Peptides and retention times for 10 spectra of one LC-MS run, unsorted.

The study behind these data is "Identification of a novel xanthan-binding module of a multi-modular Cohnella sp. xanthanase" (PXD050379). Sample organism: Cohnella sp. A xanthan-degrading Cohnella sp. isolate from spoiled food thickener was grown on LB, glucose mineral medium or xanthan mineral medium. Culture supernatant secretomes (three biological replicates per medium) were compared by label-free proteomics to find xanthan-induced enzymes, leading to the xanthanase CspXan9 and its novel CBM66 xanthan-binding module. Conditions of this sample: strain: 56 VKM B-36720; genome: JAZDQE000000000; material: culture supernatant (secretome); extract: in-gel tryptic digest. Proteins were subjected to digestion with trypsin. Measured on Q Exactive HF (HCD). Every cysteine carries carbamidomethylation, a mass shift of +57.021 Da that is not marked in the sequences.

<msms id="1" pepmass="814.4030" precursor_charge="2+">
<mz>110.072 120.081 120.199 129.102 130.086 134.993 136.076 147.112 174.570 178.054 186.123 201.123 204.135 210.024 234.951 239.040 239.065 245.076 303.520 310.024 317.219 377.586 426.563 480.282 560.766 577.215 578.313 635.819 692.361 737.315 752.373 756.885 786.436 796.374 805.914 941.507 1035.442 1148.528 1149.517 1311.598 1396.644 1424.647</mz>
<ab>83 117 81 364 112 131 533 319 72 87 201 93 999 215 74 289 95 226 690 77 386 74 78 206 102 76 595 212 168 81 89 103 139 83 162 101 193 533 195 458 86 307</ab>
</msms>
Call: DELDGRYDAIYIGK
ID confidence: 99%
Peak annotations: 129.102 -> y1-H2O, 130.086 -> y1-NH3, 136.076 -> immonium Y, 147.112 -> y1, 186.123 -> y2-H2O, 204.135 -> y2, 245.076 -> b2, 317.219 -> y3, 480.282 -> y4, 578.313 -> y10(2+), 635.819 -> y11(2+), 692.361 -> y12(2+), 756.885 -> y13(2+), 1035.442 -> b9, 1148.528 -> b10, 1311.598 -> b11, 1424.647 -> b12
Retention time: 47.1 min

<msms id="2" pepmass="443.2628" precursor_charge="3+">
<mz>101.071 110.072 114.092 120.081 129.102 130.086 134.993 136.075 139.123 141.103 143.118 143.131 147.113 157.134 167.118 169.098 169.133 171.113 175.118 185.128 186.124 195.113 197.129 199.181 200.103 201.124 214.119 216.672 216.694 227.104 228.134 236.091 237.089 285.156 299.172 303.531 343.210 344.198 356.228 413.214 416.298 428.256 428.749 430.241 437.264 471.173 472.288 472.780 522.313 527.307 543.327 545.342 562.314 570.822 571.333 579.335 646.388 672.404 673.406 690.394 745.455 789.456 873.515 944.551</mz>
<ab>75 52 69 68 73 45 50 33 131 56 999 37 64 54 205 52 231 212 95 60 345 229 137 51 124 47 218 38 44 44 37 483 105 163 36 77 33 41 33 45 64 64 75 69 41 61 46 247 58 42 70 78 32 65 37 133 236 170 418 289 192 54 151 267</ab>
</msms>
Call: GLNVAQVTELRK
ID confidence: 99%
Peak annotations: 101.071 -> immonium Q, 129.102 -> y1-H2O, 130.086 -> y1-NH3, 143.118 -> a2, 147.113 -> y1, 171.113 -> b2, 285.156 -> b3, 299.172 -> internal VAQ, 413.214 -> internal NVAQ, 416.298 -> y3, 428.256 -> y7-H2O(2+), 428.749 -> y7-NH3(2+), 437.264 -> y7(2+), 472.780 -> y8(2+), 522.313 -> y9(2+), 545.342 -> y4, 570.822 -> y10-NH3(2+), 579.335 -> y10(2+), 646.388 -> y5, 745.455 -> y6, 873.515 -> y7, 944.551 -> y8
Retention time: 42.7 min

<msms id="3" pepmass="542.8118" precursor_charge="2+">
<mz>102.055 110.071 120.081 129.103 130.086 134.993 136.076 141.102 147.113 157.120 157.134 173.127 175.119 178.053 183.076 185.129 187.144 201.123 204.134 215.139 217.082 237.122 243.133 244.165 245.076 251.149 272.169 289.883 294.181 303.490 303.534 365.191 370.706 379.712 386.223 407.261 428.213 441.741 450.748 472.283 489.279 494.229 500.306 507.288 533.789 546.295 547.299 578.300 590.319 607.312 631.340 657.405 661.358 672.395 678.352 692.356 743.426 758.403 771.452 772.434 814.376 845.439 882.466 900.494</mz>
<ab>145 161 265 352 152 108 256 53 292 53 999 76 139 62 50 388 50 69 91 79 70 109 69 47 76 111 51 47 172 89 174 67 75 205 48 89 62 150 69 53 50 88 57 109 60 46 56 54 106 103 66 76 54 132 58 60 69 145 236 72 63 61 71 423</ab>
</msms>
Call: ALENIHLFK
ID confidence: 99%
Peak annotations: 102.055 -> immonium E, 110.071 -> immonium H, 120.081 -> immonium F, 129.103 -> y1-H2O, 130.086 -> y1-NH3, 147.113 -> y1, 157.134 -> a2, 185.129 -> b2, 215.139 -> internal LE-CO, 243.133 -> internal LE, 251.149 -> internal IH, 294.181 -> y2, 365.191 -> internal NIH, 386.223 -> y6(2+), 407.261 -> y3, 428.213 -> b4, 441.741 -> y7-H2O(2+), 450.748 -> y7(2+), 507.288 -> y8(2+), 657.405 -> y5, 678.352 -> b6, 771.452 -> y6, 882.466 -> y7-H2O, 900.494 -> y7
Retention time: 46.9 min

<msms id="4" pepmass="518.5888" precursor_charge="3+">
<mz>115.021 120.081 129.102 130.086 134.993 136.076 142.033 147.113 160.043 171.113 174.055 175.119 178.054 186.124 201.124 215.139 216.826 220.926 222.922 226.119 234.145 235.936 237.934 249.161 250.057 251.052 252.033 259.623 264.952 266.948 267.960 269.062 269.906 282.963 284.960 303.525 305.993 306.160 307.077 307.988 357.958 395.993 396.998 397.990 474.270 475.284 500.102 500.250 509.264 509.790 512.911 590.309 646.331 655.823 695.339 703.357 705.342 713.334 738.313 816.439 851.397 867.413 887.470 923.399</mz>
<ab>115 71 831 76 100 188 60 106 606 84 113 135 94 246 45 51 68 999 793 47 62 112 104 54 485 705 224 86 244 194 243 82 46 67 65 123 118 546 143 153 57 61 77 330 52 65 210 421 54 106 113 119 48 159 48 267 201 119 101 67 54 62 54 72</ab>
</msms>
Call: KDMYEALGKPDMR
ID confidence: 99%
Peak annotations: 136.076 -> immonium Y, 175.119 -> y1, 226.119 -> b2-H2O, 259.623 -> y4(2+), 306.160 -> y2, 500.250 -> y9-NH3(2+), 512.911 -> parent-NH3(3+), 646.331 -> y5, 655.823 -> y11(2+), 703.357 -> y6, 713.334 -> y12(2+), 738.313 -> b6, 816.439 -> y7, 851.397 -> b7, 887.470 -> y8
Retention time: 37.5 min

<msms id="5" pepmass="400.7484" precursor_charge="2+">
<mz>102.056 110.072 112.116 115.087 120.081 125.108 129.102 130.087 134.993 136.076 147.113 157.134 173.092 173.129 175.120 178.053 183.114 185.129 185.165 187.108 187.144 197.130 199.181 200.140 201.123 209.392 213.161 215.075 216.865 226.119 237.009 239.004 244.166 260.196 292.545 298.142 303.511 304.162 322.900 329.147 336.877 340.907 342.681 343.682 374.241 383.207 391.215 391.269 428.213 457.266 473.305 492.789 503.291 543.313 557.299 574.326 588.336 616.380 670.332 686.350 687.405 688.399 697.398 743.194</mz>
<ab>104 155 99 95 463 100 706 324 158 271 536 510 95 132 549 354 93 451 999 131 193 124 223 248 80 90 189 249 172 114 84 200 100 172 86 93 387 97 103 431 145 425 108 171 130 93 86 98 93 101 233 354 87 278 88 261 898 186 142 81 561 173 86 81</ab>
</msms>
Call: LVDVNLK
ID confidence: 99%
Peak annotations: 129.102 -> y1-H2O, 130.087 -> y1-NH3, 147.113 -> y1, 185.165 -> a2, 213.161 -> b2, 260.196 -> y2, 329.147 -> internal DVN, 374.241 -> y3, 428.213 -> internal VDVN, 473.305 -> y4, 588.336 -> y5, 687.405 -> y6
Retention time: 39.6 min

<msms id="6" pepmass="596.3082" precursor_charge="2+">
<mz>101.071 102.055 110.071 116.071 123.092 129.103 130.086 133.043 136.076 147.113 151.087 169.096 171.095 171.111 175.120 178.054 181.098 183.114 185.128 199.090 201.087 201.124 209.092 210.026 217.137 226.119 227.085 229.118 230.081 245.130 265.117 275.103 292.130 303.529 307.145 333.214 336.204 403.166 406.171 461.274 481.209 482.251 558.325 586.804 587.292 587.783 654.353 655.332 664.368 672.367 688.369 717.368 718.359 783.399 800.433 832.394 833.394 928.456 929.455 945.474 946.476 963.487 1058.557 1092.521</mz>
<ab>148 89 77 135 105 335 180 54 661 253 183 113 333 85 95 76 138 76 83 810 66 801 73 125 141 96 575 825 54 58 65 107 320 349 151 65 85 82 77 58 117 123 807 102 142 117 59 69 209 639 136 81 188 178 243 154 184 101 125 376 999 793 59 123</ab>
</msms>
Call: VEYQNPGASVK
ID confidence: 99%
Peak annotations: 101.071 -> immonium Q, 102.055 -> immonium E, 129.103 -> y1-H2O, 130.086 -> y1-NH3, 136.076 -> immonium Y, 147.113 -> y1, 201.124 -> a2, 226.119 -> internal PGA, 229.118 -> b2, 292.130 -> internal YQ, 333.214 -> y3, 406.171 -> internal YQN, 461.274 -> y5, 482.251 -> y9(2+), 558.325 -> y6, 587.292 -> parent-H2O(2+), 587.783 -> parent-NH3(2+), 654.353 -> y7-H2O, 655.332 -> y7-NH3, 672.367 -> y7, 783.399 -> y8-NH3, 800.433 -> y8, 945.474 -> y9-H2O, 946.476 -> y9-NH3, 963.487 -> y9, 1092.521 -> y10
Retention time: 30.9 min

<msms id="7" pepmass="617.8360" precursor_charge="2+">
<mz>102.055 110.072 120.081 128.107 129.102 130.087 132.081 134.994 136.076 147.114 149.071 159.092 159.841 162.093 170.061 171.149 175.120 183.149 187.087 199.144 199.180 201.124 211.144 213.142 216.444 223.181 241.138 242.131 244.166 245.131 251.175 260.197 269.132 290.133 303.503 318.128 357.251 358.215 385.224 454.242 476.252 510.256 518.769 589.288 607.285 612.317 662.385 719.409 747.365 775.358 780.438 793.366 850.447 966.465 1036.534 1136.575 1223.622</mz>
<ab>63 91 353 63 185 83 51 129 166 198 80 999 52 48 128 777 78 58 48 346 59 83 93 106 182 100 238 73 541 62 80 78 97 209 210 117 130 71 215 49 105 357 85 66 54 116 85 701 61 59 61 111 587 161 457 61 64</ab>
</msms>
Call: VVWMGGTFLPK
ID confidence: 99%
Peak annotations: 120.081 -> immonium F, 129.102 -> y1-H2O, 130.087 -> y1-NH3, 147.114 -> y1, 159.092 -> immonium W, 171.149 -> a2, 183.149 -> internal LP-CO, 199.144 -> b2, 211.144 -> internal LP, 244.166 -> y2, 290.133 -> internal WM-CO, 318.128 -> internal WM, 357.251 -> y3, 358.215 -> internal FLP, 385.224 -> b3, 510.256 -> y9-NH3(2+), 518.769 -> y9(2+), 662.385 -> y6, 719.409 -> y7, 850.447 -> y8, 1036.534 -> y9
Retention time: 56.7 min

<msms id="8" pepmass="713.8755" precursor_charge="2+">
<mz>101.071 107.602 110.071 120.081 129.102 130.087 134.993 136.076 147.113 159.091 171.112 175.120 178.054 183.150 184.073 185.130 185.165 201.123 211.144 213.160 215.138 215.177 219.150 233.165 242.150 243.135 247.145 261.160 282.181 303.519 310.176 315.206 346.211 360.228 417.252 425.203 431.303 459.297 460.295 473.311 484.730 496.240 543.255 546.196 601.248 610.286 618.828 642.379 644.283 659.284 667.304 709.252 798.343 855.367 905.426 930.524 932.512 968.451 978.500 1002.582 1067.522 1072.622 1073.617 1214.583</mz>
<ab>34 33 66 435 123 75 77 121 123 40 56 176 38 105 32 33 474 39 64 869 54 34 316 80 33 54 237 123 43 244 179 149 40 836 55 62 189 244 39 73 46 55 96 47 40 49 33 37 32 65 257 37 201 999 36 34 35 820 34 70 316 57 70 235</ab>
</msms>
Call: VLFVIGMGNADYK
ID confidence: 99%
Peak annotations: 120.081 -> immonium F, 129.102 -> y1-H2O, 130.087 -> y1-NH3, 136.076 -> immonium Y, 147.113 -> y1, 171.112 -> internal IG, 185.165 -> a2, 213.160 -> b2, 219.150 -> internal FV-CO, 233.165 -> internal LF-CO, 247.145 -> internal FV, 261.160 -> internal LF, 310.176 -> y2, 360.228 -> b3, 417.252 -> internal FVIG, 425.203 -> y3, 431.303 -> a4, 459.297 -> b4, 473.311 -> internal LFVI, 484.730 -> y9(2+), 496.240 -> y4, 610.286 -> y5, 667.304 -> y6, 798.343 -> y7, 855.367 -> y8, 968.451 -> y9, 1067.522 -> y10, 1214.583 -> y11
Retention time: 56.8 min

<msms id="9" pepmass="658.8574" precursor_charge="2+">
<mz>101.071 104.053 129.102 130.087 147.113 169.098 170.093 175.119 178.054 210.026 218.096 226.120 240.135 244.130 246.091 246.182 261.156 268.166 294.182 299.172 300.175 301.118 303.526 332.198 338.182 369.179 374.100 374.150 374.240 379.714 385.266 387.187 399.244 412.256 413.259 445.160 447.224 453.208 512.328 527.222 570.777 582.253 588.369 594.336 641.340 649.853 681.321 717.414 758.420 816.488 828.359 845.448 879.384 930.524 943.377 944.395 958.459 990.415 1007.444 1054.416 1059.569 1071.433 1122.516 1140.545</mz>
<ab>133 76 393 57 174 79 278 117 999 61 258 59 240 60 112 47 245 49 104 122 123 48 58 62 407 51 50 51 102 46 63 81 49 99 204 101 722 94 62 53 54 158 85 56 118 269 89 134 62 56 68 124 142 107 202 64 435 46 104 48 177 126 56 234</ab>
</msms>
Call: EKENVETLINK
ID confidence: 99%
Peak annotations: 129.102 -> y1-H2O, 130.087 -> y1-NH3, 147.113 -> y1, 240.135 -> b2-H2O, 244.130 -> y2-NH3, 261.156 -> y2, 369.179 -> b3-H2O, 374.240 -> y3, 387.187 -> b3, 588.369 -> y5, 594.336 -> y10(2+), 649.853 -> parent-H2O(2+), 717.414 -> y6, 816.488 -> y7, 930.524 -> y8, 1059.569 -> y9
Probably co-isolated: NMQDM[Oxidation]VEDYR [z=2] - 175.119 -> y1, 246.091 -> b2, 338.182 -> y2, 374.150 -> b3, 453.208 -> y3, 582.253 -> y4, 681.321 -> y5, 828.359 -> y6, 943.377 -> y7
Retention time: 37.2 min

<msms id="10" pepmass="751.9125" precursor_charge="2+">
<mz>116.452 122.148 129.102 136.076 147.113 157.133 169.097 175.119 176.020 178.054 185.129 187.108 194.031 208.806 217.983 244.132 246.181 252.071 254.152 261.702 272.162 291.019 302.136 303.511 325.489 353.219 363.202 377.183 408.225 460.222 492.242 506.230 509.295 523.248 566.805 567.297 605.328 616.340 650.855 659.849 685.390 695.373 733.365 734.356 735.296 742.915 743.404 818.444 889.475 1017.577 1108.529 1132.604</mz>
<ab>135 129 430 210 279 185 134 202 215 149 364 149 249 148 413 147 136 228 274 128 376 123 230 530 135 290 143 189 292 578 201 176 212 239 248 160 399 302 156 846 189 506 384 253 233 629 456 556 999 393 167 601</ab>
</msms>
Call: LASVDKANVLETSR
ID confidence: 99%
Peak annotations: 157.133 -> a2, 169.097 -> internal SV-H2O, 175.119 -> y1, 185.129 -> b2, 187.108 -> internal SV, 244.132 -> internal DK, 254.152 -> b3-H2O, 272.162 -> b3, 302.136 -> internal SVD, 353.219 -> b4-H2O, 363.202 -> y3, 492.242 -> y4, 509.295 -> y9(2+), 566.805 -> y10(2+), 605.328 -> y5, 616.340 -> y11(2+), 650.855 -> y12-H2O(2+), 659.849 -> y12(2+), 685.390 -> b7, 695.373 -> y13(2+), 742.915 -> parent-H2O(2+), 743.404 -> parent-NH3(2+), 818.444 -> y7, 889.475 -> y8, 1017.577 -> y9, 1132.604 -> y10
Retention time: 37.3 min